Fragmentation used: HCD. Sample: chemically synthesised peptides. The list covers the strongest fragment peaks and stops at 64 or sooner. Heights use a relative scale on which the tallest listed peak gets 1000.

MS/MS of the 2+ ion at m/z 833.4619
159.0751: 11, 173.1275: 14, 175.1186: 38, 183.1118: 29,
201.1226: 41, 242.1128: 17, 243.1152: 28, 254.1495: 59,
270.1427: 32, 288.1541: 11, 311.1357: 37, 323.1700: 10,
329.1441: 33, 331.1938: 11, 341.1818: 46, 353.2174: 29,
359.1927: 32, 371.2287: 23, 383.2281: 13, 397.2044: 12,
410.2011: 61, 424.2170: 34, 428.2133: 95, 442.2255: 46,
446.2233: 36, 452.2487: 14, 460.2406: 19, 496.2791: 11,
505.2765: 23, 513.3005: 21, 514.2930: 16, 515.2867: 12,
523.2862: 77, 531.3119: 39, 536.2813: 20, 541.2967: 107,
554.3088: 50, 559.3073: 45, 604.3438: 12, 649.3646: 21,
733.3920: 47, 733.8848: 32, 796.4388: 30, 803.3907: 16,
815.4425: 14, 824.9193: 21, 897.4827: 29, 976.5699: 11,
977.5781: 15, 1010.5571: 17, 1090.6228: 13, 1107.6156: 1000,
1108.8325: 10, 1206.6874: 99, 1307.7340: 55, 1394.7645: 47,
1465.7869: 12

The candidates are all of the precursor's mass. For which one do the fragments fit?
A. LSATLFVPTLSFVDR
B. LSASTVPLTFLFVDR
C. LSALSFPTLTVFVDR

B = LSASTVPLTFLFVDR. b and y ions with a match: 6 for A, 16 for B and 6 for C.

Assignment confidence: very high, 99%
Peak identities: 159.0751 [SA internal]; 173.1275 [a2]; 175.1186 [y1]; 183.1118 [b2-H2O]; 201.1226 [b2]; 254.1495 [b3-H2O]; 270.1427 [STV-H2O internal]; 288.1541 [STV internal]; 331.1938 [a4]; 341.1818 [b4-H2O]; 359.1927 [b4]; 442.2255 [b5-H2O]; 460.2406 [b5]; 531.3119 [a6]; 536.2813 [y4]; 541.2967 [b6-H2O]; 554.3088 [y9^2+]; 559.3073 [b6]; 649.3646 [y5]; 796.4388 [y6]; 897.4827 [y7]; 1010.5571 [y8]; 1107.6156 [y9]; 1206.6874 [y10]; 1307.7340 [y11]; 1394.7645 [y12]; 1465.7869 [y13]